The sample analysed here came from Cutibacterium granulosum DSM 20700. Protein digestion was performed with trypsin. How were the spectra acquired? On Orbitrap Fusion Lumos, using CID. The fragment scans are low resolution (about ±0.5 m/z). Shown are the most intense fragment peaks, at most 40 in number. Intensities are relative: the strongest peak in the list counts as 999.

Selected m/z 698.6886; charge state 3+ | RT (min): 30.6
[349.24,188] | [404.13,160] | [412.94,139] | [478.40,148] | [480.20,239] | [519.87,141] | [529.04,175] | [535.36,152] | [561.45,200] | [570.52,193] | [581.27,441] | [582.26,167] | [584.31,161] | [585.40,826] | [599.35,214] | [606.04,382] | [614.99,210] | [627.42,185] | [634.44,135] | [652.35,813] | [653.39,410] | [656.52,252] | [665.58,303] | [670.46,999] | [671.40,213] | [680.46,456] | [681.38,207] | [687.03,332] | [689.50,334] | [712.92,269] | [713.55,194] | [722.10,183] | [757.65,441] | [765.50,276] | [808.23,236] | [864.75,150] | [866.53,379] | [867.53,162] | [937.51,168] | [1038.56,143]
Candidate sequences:
#1 RLASHTSAMTTATLATMSSR | 99%
Chemical formula: C84H148N28O30S2
Theoretical neutral mass: 2093.0358 Da
Precursor error: +3.9 ppm
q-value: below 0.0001
Species: Cutibacterium granulosum
Precursor neutral mass: 2093.044 Da
Order taken from the database: R1-A3, S4-A8, S18-R20
Assigned peaks: 585.40 y17 3+; 652.35 y6; 757.65 b15 2+; 581.27 y5; 653.39 y6 iso1; 866.53 y8; 665.58 b13 2+; 765.50 y7 or y15 2+; 712.92 b14-H2O 2+; 656.52 b13-H2O 2+; 480.20 y4; 808.23 b16 2+; 614.99 b12 2+; 561.45 y11-H2O 2+; 570.52 y11 2+ or b11-H2O 2+; 349.24 y3; 722.10 b14 2+; 529.04 b10 2+; 937.51 y9; 582.26 y5 iso1; 867.53 y8 iso1; 478.40 b9 2+; 1038.56 y10; 519.87 y10 2+ or b10-H2O 2+; 412.94 b8 2+